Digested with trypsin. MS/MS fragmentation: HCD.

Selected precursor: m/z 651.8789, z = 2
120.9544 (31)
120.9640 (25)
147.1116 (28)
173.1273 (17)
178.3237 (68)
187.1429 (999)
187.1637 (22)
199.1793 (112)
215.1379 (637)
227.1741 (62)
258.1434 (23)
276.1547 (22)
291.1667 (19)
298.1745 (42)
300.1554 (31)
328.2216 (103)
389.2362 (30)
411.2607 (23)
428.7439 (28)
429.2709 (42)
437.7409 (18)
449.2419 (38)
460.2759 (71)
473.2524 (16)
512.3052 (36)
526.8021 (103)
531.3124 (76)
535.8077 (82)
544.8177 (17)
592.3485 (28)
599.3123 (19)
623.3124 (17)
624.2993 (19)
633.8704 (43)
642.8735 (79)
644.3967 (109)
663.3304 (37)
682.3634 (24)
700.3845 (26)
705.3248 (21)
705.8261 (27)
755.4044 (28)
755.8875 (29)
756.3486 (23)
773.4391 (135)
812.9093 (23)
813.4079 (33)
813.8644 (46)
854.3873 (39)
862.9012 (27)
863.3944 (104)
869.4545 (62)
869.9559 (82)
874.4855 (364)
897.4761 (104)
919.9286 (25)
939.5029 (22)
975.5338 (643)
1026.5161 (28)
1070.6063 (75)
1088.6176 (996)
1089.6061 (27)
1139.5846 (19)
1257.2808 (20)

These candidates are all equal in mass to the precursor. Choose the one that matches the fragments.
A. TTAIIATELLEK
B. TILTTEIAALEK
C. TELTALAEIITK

Choice B (TILTTEIAALEK). Looking at matched b and y ions, we get 3 for A, 14 for B and 2 for C.

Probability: 0.99
Ion assignments: 147.1116 = y1, 187.1429 = a2, 199.1793 = internal IL-CO, 215.1379 = b2, 227.1741 = internal IL, 258.1434 = y2-H2O, 276.1547 = y2, 328.2216 = b3, 389.2362 = y3, 411.2607 = b4-H2O, 428.7439 = y8-H2O²⁺, 429.2709 = b4, 460.2759 = y4, 512.3052 = b5-H2O, 531.3124 = y5, 535.8077 = y10-H2O²⁺, 544.8177 = y10²⁺, 592.3485 = y11-H2O²⁺, 642.8735 = prec-H2O²⁺, 644.3967 = y6, 773.4391 = y7, 874.4855 = y8, 975.5338 = y9, 1070.6063 = y10-H2O, 1088.6176 = y10